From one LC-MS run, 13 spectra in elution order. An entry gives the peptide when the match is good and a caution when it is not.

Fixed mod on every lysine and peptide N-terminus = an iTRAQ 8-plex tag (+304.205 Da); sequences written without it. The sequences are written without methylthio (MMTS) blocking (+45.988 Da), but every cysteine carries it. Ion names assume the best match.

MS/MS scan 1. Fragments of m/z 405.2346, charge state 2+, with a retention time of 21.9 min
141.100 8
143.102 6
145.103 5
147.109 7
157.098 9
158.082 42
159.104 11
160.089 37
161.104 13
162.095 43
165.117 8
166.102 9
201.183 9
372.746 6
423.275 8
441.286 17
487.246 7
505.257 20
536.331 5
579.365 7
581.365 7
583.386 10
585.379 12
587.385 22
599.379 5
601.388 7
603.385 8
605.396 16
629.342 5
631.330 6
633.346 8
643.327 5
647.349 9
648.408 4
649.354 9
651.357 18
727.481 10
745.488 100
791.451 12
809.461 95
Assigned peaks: -
Possible identities: not identified
Observed mass: 808.455 Da

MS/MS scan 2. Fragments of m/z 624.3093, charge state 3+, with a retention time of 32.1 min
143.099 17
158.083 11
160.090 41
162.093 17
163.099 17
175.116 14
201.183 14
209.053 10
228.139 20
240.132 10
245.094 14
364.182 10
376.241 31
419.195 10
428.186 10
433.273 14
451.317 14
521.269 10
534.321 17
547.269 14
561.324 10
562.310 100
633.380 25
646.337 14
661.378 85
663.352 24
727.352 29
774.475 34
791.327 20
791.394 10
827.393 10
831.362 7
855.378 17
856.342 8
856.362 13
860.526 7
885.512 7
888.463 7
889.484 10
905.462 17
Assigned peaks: -
Possible identities: none found
Observed mass: 1869.906 Da

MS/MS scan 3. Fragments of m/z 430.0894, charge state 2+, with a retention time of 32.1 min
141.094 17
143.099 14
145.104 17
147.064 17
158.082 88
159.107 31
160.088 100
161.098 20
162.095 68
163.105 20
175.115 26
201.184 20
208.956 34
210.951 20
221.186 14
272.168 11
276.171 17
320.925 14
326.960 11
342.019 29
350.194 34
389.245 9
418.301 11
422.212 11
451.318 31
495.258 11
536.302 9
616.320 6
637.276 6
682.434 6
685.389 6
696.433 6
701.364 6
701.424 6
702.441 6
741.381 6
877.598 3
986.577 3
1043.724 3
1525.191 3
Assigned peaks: -
Possible identities: none found
Observed mass: 858.164 Da

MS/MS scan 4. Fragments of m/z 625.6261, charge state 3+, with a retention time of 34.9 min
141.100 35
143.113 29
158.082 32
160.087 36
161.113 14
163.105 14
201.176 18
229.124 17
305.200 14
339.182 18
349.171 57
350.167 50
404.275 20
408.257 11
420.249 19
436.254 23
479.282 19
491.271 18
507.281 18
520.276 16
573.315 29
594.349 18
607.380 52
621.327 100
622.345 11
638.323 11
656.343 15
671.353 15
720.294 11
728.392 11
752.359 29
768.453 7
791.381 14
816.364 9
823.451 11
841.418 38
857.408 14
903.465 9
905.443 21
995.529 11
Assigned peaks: 573.315 -> y5 | 791.381 -> y7 +AM[Oxidation] | 905.443 -> y9 +GG | 436.254 -> b1 +M | 621.327 -> b3 +GQ | 408.257 -> a1
Possible identities:
#1 MGQM[Oxidation]AMGGAM[Oxidation]GINNR | 40%
#2 MGQMAM[Oxidation]GGAM[Oxidation]GINNR | 35%
#3 MGQM[Oxidation]AM[Oxidation]GGAMGINNR | 10%
Same sequence; the site is what is uncertain.
Observed mass: 1873.856 Da

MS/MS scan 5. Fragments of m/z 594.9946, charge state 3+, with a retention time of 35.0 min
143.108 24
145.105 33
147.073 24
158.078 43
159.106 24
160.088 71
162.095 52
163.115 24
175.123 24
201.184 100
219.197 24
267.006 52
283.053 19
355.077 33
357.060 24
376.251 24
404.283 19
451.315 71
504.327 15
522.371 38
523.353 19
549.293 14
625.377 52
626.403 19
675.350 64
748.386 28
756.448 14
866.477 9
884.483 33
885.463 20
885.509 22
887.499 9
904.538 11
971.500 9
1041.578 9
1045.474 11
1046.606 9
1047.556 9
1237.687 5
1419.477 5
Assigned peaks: -
Possible identities: no peptide assigned
Observed mass: 1781.962 Da

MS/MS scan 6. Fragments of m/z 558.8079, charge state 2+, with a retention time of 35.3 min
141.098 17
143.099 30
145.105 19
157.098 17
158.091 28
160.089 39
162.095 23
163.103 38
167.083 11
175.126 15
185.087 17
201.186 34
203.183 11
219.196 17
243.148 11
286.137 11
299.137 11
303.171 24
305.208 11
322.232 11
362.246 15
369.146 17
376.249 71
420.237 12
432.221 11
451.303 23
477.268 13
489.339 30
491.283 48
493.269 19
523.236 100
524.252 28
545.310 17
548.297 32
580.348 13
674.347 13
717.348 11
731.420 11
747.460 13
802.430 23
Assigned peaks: -
Possible identities: unknown
Observed mass: 1115.601 Da

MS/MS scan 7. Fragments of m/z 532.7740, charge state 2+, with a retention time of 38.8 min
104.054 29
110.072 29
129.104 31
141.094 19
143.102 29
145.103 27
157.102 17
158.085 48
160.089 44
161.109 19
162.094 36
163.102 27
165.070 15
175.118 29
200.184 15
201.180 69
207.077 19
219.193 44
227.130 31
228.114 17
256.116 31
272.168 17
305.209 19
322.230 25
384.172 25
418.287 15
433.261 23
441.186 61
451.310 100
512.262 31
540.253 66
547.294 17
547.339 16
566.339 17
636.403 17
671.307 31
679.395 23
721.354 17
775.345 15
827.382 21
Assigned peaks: -
Possible identities: unidentified
Observed mass: 1063.533 Da

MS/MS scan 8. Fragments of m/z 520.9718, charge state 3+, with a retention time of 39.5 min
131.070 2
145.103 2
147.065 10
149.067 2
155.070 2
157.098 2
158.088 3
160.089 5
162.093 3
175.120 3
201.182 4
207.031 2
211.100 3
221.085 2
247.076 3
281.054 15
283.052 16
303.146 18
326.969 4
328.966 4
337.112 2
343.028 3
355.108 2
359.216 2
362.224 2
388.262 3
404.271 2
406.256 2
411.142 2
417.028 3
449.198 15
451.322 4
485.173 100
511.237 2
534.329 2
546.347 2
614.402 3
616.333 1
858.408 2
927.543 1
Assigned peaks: 175.120 -> y1 +R | 614.402 -> y5 | 406.256 -> b1 +T | 534.329 -> b2 +Q
Possible identities:
#1 TQVDAQLQVVR | 35%
Observed mass: 1559.894 Da

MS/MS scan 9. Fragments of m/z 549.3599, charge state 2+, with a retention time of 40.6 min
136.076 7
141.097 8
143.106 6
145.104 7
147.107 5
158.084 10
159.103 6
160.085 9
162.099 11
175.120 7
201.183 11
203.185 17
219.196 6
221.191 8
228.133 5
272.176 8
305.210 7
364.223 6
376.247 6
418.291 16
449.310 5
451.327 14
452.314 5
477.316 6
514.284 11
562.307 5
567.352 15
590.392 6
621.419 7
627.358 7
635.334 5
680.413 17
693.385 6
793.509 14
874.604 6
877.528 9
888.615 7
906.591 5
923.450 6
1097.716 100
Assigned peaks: -
Possible identities: not identified
Observed mass: 1096.705 Da

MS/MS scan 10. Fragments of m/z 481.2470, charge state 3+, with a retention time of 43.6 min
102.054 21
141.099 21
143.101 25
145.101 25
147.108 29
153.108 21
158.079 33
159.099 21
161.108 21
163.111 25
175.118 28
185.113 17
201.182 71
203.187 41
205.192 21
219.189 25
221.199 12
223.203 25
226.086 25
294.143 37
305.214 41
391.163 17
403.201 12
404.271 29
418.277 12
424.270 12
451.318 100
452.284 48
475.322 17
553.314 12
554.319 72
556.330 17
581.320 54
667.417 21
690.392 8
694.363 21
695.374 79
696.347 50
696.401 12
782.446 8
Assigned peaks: -
Possible identities: none found
Observed mass: 1440.719 Da

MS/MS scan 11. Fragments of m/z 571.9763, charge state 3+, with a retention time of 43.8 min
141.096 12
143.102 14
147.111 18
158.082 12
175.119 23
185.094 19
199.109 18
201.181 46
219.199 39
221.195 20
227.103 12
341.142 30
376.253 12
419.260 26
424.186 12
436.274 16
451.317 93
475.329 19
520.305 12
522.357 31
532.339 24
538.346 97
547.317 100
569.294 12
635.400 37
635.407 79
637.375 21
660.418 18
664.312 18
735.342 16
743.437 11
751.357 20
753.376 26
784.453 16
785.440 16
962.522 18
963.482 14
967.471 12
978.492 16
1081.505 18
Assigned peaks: -
Possible identities: unknown
Observed mass: 1712.907 Da

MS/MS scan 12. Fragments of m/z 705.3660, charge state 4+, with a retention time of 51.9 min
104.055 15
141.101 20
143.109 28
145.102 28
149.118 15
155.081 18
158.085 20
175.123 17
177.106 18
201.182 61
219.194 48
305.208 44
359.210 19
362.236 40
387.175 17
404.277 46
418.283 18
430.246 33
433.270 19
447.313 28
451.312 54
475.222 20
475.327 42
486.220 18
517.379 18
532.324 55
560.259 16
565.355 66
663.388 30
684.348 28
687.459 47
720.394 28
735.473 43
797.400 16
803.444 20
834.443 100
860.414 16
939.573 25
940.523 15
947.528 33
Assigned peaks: 451.312 -> y1 +K | 565.355 -> y2 +N | 735.473 -> y4 +GI | 939.573 -> y6 +GF | 362.236 -> b1 +G | 475.327 -> b2 +I | 663.388 -> b4 +GM | 720.394 -> b5 +G | 834.443 -> b6 +N | 947.528 -> b7 +I | 104.055 -> imm. M
Possible identities:
#1 GIGMGNIGPAGM[Oxidation]GM[Oxidation]EGIGFGINK | 90%
Explained intensity: 38%
Observed mass: 2817.435 Da

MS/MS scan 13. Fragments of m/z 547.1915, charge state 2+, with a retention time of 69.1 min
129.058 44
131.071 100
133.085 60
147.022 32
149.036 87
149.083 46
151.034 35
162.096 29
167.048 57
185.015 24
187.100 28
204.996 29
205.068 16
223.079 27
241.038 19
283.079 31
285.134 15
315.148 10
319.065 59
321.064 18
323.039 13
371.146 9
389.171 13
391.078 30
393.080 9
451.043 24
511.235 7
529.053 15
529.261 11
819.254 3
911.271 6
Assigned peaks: -
Possible identities: not identified
Observed mass: 1092.368 Da

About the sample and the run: Derived from Homo sapiens. The proteins had been digested by trypsin. Instrument: TripleTOF 5600.